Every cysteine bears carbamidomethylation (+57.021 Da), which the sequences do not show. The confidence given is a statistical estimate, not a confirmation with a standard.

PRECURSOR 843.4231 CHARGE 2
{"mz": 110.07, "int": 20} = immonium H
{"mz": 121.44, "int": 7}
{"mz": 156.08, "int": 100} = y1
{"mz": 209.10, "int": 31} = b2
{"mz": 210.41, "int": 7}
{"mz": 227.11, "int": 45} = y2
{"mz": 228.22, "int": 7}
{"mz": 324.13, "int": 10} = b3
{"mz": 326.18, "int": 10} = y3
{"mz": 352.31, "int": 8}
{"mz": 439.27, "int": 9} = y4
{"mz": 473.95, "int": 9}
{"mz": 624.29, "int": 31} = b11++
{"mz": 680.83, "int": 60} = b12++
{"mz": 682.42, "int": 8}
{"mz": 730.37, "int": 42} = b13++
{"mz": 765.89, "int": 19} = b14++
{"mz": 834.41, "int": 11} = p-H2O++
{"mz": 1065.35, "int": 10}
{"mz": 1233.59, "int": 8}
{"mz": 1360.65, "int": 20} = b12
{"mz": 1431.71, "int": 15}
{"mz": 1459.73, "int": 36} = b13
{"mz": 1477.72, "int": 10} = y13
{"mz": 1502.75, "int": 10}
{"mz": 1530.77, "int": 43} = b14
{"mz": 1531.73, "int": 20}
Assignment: AHDENDNRPVVLVAH
Match confidence: 90%
Not ruled out: -
Modified residues: none
Calculated monoisotopic mass: 1684.8281 Da
Explained intensity: 82%
Protein match: Uncharacterized protein (AXG93_3483s1150, A0A176WCM8)
Location: 222-236
Taxon: Marchantia polymorpha
Precursor neutral mass: 1684.832 Da
Residues the ladder does not order: A1-H2, E4-V11

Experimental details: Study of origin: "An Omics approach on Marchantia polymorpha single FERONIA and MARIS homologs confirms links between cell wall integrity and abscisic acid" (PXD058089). Sample origin: Marchantia polymorpha. The peptides come from proteins digested with trypsin. Which instrument and fragmentation? Q Exactive Plus and HCD.